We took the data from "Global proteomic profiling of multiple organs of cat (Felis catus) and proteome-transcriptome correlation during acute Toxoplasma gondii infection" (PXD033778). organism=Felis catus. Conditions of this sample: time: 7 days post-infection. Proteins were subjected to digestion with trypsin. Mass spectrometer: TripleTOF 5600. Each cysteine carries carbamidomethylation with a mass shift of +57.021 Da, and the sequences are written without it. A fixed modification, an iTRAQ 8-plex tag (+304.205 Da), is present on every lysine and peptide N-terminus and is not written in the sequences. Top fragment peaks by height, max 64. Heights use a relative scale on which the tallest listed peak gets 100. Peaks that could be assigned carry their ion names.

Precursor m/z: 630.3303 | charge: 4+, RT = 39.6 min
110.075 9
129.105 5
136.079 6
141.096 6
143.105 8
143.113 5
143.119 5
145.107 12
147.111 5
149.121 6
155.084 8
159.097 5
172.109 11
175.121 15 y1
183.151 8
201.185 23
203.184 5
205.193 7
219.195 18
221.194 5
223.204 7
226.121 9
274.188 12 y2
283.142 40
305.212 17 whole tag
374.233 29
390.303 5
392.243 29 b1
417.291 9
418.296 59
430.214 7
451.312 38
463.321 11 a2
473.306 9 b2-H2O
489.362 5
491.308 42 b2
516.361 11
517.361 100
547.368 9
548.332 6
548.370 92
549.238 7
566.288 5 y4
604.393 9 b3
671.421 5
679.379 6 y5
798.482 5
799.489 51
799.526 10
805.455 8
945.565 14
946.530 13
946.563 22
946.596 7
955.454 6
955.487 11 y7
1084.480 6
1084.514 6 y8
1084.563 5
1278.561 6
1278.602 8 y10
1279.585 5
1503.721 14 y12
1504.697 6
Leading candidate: SVLSGGPLPQGHEFELYEVR [0.99]
Calculated mass: 2517.3170 Da; Precursor mass error: -9.9 ppm; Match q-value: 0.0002; Source protein: Alpha-carbonic anhydrase domain-containing protein (PISD, A0ABI7WBT4); Position in protein: 203-222; Organism: Felis catus; Measured neutral mass: 2517.292 Da